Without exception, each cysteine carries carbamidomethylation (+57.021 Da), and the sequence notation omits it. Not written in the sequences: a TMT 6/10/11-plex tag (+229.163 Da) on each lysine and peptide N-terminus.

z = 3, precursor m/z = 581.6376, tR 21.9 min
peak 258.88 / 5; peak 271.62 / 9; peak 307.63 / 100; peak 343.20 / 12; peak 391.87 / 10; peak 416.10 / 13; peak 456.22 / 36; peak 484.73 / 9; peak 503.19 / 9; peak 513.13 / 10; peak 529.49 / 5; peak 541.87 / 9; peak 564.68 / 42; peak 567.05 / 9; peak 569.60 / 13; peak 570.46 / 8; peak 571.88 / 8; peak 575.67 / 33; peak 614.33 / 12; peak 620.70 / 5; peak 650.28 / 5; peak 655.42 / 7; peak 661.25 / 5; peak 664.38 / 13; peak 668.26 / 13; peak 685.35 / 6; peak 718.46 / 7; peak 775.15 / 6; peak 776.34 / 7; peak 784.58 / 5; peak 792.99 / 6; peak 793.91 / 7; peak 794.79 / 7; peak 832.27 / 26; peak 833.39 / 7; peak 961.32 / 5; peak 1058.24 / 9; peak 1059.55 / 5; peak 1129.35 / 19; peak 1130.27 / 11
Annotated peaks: 416.10 -> y4; 503.19 -> y5; 661.25 -> y7; 718.46 -> y8; 775.15 -> y9; 832.27 -> y10; 961.32 -> y11; 1058.24 -> y12; 529.49 -> y12 2+; 1129.35 -> y13; 614.33 -> b3; 307.63 -> b3 2+; 685.35 -> b4; 343.20 -> b4 2+; 391.87 -> b5 2+; 456.22 -> b6 2+; 484.73 -> b7 2+; 513.13 -> b8 2+; 541.87 -> b9 2+; 620.70 -> b11 2+; 664.38 -> b12 2+; 668.26 -> b4-NH3; 655.42 -> b12-H2O 2+; 575.67 -> parent-H2O 3+; 833.39 -> y10 13C; 1130.27 -> y13 13C
Top hit: RLDAPEGGGGTSPSGR
Match confidence: 0.99
Next best: none found
Theoretical neutral mass: 1741.8910 Da
Precursor mass error: -0.0 ppm
Intensity explained: 75%
Backbone bonds with an ion: 9 of 15
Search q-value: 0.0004
Protein: Protocadherin 7 (Pcdh7, A0A0A6YY83)
Location: 225-240
Protein's organism: Mus musculus
Residues whose order the peaks leave open: R1-D3, G10-T11, P13-R16

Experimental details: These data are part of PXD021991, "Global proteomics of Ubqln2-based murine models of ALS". The study's record names Homo sapiens and Mus musculus. Sample conditions: material: hippocampus; tmt channels: Ubqln2 knockout and wild type littermates mixed; method: TMT10-plex SPS-MS3, Orbitrap Fusion; fraction: 10. The peptides result from digestion with trypsin. MS2 fragmentation method: CID. Fragments were measured at unit resolution, so match them within 0.5 m/z.